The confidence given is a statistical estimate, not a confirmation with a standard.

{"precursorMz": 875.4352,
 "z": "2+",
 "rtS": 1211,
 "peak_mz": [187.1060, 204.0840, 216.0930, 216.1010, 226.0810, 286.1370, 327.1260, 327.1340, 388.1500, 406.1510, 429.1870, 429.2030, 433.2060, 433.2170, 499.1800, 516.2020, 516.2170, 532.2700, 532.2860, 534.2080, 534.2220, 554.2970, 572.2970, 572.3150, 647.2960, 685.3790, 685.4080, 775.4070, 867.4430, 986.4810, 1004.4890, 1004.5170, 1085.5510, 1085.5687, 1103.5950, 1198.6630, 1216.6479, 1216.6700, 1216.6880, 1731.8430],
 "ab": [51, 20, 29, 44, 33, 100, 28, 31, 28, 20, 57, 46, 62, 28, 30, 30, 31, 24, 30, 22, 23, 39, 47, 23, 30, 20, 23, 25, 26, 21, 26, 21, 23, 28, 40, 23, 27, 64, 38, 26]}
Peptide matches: {"DVAFVKDQTVIQNTDG": "very high"}
Mods: none; Molecular formula: C75H120N20O28; Calculated mass: 1748.8581 Da; Precursor mass error: -1.3 ppm; Intensity explained: 41%; Cleavages seen: 8 of 15; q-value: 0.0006; Organism: Bos taurus; Measured neutral mass: 1748.856 Da; Residues whose order the peaks leave open: D1-A3, K6-D7, Q8-T9, N13-G16
Fragment ions: 187.1060 = a2 | 286.1370 = b3 | 388.1500 = y4-H2O | 406.1510 = y4 | 433.2060 = b4 | 516.2020 = y5-H2O | 532.2700 = b5 | 534.2220 = y5 | 647.2960 = y6 | 775.4070 = b7 | 986.4810 = b9-H2O | 1004.5170 = b9 | 1085.5687 = b10-H2O | 1103.5950 = b10 | 1198.6630 = b11-H2O | 1216.6479 = b11

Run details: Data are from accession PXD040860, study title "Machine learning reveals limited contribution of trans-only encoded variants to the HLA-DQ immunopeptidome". Source species: Homo sapiens. The sample: run type: fraction series; strain: IHW09090; material: HLA-homozygous B lymphoblastoid cells; medium: RPMI with 15% fetal bovine serum and sodium pyruvate; extract: HLA-DQ-bound peptides (SPVL3 antibody affinity eluate); fraction: RP-HPLC fraction 19. The analysis was done without digesting the sample with a protease. Instrument of acquisition: TripleTOF 5600.